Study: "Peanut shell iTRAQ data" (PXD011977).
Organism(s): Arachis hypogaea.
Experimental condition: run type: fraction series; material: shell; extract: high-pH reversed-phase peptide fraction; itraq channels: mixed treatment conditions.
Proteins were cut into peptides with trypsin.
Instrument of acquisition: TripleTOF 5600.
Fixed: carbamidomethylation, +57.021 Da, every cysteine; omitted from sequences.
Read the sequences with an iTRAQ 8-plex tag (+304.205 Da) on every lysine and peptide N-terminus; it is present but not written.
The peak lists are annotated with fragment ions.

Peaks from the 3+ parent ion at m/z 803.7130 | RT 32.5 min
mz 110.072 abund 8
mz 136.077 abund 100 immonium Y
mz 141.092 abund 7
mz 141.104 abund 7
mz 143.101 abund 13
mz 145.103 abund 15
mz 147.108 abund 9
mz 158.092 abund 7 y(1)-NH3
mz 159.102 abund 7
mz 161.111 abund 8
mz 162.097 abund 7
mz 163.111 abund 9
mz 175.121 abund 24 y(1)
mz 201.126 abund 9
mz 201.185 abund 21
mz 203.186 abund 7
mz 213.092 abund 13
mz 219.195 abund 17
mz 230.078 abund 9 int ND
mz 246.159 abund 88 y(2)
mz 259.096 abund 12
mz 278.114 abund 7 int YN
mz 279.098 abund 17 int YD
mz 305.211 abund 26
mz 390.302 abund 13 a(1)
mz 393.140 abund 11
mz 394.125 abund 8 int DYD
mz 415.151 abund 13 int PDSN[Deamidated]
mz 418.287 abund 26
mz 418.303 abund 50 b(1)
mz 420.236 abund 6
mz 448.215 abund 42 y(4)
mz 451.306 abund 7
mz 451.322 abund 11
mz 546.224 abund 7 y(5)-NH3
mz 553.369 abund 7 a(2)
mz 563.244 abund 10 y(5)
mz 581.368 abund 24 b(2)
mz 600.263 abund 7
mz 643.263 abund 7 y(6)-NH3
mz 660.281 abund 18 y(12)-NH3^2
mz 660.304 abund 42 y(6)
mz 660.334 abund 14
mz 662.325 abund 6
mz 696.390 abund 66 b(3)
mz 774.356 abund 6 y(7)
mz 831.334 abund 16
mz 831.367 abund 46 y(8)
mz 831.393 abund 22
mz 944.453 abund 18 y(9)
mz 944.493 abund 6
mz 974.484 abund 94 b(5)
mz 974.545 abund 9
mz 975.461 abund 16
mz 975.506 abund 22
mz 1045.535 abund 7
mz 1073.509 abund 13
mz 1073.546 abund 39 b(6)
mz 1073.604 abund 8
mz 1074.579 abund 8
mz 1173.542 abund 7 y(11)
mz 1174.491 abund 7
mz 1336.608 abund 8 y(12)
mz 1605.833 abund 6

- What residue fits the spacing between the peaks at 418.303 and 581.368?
  For a gap of 163.065, the match is tyrosine (Y), with residue mass 163.063.

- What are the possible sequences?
  IYDYDVYNDLGNPDSN[Deamidated]AR [confident, 98%]

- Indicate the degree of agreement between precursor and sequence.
  Computed m/z 803.7098, giving +4.0 ppm error.

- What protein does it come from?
  Lipoxygenase (Ahy_B09g095845, A0A444XH89), residues 211 to 228 (shared; other genes: 2).